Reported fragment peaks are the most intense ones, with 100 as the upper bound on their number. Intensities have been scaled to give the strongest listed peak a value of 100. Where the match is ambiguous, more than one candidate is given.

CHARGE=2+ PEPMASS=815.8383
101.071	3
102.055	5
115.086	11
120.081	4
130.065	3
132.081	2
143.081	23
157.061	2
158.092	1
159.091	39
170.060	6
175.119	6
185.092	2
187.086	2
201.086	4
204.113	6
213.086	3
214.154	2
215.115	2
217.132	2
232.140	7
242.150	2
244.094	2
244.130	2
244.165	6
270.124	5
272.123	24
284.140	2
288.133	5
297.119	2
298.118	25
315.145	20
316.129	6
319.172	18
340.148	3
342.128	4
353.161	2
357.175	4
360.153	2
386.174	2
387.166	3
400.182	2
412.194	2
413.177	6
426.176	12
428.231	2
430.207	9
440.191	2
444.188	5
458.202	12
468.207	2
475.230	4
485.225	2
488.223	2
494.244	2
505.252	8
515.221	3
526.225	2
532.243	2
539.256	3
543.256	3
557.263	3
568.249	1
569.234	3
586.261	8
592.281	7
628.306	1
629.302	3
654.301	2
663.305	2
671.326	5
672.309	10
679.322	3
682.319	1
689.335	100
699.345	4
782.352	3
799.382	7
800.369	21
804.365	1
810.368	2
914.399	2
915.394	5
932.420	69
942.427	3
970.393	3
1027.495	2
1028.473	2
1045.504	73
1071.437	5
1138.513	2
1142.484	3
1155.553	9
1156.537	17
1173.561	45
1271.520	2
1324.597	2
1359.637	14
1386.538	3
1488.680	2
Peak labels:
y4-17 458.202
y2 244.165
imm E 102.055
y9 1071.437
y4 475.230
imm F 120.081
y12 1386.538
y8 970.393
y6 679.322
y10 1142.484
a2 217.132
y7 810.368
b3 360.153
y11 1271.520
Best candidate: FPDEATC[+57.0215]MGFC[+57.0215]APK (prob. 0.90)
Calculated monoisotopic mass: 1629.6626 Da
Precursor error: -0.3 ppm
Intensity explained: 7%
Measured neutral mass: 1629.662 Da
Order not shown by the fragments: F1-P2, G9-F10, C11-A12, P13-K14

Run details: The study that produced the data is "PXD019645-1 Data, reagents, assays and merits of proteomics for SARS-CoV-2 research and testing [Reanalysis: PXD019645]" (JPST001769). The enzyme used for digestion was trypsin. Acquisition instrument: Orbitrap Fusion Lumos.